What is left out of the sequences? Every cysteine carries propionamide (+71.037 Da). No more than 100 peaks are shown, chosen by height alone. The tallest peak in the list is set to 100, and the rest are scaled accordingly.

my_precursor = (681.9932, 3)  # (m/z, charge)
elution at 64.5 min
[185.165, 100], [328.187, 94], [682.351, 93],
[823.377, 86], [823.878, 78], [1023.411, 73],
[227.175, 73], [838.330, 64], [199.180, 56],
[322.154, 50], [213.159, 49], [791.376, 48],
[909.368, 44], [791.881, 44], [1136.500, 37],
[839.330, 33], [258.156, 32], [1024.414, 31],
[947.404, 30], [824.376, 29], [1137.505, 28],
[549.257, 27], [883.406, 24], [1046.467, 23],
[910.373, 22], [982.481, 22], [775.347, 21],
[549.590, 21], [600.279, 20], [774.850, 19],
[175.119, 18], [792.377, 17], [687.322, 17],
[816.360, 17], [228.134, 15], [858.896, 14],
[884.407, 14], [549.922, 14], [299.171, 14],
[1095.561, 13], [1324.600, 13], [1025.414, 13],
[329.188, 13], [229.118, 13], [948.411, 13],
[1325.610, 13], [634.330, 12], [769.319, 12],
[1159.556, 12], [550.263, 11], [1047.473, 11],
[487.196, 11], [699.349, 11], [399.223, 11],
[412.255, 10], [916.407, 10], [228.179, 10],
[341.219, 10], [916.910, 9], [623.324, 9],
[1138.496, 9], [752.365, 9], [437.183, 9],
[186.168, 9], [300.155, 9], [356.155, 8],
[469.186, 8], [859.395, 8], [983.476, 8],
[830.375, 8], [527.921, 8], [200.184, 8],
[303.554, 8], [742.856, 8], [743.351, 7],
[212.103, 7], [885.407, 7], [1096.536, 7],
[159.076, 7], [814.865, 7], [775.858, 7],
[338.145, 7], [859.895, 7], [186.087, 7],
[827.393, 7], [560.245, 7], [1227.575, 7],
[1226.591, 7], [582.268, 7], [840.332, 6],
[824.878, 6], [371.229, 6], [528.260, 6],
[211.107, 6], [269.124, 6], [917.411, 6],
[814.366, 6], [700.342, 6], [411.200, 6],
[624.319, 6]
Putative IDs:
1) VLDAPGGGSMLVMEHLDM[Oxidation]R | confident, 99%
Precursor mass error: -0.5 ppm; Intensity explained: 53%; Bond coverage: 12 of 18; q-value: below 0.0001; Organism: Bos taurus; Observed mass: 2042.958 Da
Peak labels: a2+ (185.165) | b3+ (328.187) | y15++ (823.377) | y15++ iso1 (823.878) | y2+ (322.154) | b2+ (213.159) | y15-CH4SO++ (791.376) | y15-CH4SO++ iso1 (791.881) | y2-CH4SO+ (258.156) | y7+ (947.404) | y15++ iso2 (824.376) | y7-CH4SO+ (883.406) | y8+ (1046.467) | y8-CH4SO+ (982.481) | y14++ iso1 (775.347) | y14++ (774.850) | y1+ (175.119) | y15-CH4SO++ iso2 (792.377) | y5+ (687.322) | y6+ (816.360) | y16++ (858.896) | y17-CH4SO++ (884.407) | y9-CH4SO+ (1095.561) | b3+ iso1 (329.188) | y7+ iso1 (948.411) | y9+ (1159.556) | y8+ iso1 (1047.473) | internal PGGGSM (487.196) | b4+ (399.223) | y17++ (916.407) | y17++ iso1 (916.910) | y5-CH4SO+ (623.324) | y6-CH4SO+ (752.365) | y3+ (437.183) | a2+ iso1 (186.168) | internal LDA (300.155) | internal PGGGS (356.155) | y16++ iso1 (859.395) | y8-CH4SO+ iso1 (983.476) | y14-CH4SO++ (742.856) | internal PGG (212.103) | y15-NH3++ (814.865) | y16++ iso2 (859.895) | y15++ iso3 (824.878) | a4+ (371.229) | internal PGGG (269.124) | y17++ iso2 (917.411) | y15-H2O++ (814.366)

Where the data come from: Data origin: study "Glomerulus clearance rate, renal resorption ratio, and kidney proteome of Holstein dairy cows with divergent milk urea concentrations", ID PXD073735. Sample species: Bos taurus. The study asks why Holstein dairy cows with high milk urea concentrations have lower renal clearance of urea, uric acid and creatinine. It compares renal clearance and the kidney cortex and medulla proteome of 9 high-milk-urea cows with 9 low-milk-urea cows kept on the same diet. Experimental condition: strain: German Holstein; material: kidney cortex and medulla; medium: total mixed ration, 15% crude protein. Proteins were subjected to digestion with trypsin. The peptides were measured on Q Exactive HF.